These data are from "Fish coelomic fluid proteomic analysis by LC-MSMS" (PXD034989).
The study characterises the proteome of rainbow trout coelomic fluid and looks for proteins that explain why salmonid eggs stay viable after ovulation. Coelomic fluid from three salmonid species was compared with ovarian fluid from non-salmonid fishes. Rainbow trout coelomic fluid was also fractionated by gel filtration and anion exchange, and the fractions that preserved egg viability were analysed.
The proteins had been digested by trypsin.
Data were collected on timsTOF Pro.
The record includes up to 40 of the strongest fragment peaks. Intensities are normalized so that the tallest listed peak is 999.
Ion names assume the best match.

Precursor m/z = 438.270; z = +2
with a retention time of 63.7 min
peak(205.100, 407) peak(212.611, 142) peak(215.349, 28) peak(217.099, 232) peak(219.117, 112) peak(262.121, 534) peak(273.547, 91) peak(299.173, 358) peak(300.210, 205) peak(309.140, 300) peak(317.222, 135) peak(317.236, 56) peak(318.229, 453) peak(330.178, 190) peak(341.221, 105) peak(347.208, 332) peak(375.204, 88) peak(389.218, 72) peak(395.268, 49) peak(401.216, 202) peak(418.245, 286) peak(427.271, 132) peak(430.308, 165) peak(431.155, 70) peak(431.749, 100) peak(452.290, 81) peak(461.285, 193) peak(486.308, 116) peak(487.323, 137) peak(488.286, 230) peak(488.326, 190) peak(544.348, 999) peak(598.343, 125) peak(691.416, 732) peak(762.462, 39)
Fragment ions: y3 317.222; y4 430.308; y5 487.323; y6 544.348; y7 691.416; y8 762.462; b4 389.218; internal FGG 262.121; internal GGLL 341.221; internal FGGL 375.204
Candidates, best first:
#1 LAFGGLLGK, near certain, 99%
Molecular formula: C42H70N10O10
Calculated mass: 874.5276 Da
Measured neutral mass: 874.525 Da